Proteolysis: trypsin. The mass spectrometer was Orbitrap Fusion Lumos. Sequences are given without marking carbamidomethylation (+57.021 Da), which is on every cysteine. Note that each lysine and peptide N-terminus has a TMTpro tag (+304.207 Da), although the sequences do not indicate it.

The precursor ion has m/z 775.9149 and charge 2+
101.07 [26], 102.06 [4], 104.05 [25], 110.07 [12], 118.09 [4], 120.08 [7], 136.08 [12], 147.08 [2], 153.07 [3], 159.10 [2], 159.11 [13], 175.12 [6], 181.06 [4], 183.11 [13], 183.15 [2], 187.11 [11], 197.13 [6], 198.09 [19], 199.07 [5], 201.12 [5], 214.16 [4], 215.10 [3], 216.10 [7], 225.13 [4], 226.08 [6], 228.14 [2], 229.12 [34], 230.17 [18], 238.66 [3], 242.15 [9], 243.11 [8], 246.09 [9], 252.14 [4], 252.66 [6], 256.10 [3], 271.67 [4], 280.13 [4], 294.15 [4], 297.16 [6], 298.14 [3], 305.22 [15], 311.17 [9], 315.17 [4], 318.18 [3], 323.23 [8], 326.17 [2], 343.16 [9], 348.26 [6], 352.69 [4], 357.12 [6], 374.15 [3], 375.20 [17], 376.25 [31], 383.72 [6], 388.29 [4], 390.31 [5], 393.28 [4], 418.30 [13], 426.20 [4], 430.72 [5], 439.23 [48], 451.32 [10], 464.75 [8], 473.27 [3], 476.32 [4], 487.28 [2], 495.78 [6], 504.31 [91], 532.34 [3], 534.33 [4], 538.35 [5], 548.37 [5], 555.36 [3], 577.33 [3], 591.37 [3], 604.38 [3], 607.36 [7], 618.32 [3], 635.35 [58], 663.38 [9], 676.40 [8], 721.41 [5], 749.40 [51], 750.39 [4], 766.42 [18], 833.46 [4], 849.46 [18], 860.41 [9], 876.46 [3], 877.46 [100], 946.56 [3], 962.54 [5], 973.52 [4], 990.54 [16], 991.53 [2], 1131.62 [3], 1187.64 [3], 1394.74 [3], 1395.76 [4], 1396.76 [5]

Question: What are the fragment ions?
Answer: y1+ at 118.09, b1+ at 376.25, b2+ at 504.31, b3+ at 635.35, b4+ at 749.40, b5+ at 877.46, b6+ at 990.54, y2-H2O+ at 229.12, b6-NH3+ at 973.52, a1+ at 348.26, a2+ at 476.32, a3+ at 607.36, a4+ at 721.41, a5+ at 849.46, a6+ at 962.54, int(SV-CO) at 159.11, int(SV) at 187.11, int(QS-H2O) at 198.09, int(QI-CO) at 214.16, int(QS) at 216.10, int(QI) at 242.15, int(NQ) at 243.11, int(MN) at 246.09, int(QSV-H2O) at 297.16, int(QSV) at 315.17, immonium Q at 101.07, immonium E at 102.06, immonium M at 104.05, whole tag at 305.22

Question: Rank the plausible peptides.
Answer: AQMNQIQSVEV, 0.99

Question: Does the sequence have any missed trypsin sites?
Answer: No.

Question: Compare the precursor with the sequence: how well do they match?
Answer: Using the theoretical m/z of 775.9120, one obtains an error of +3.7 ppm.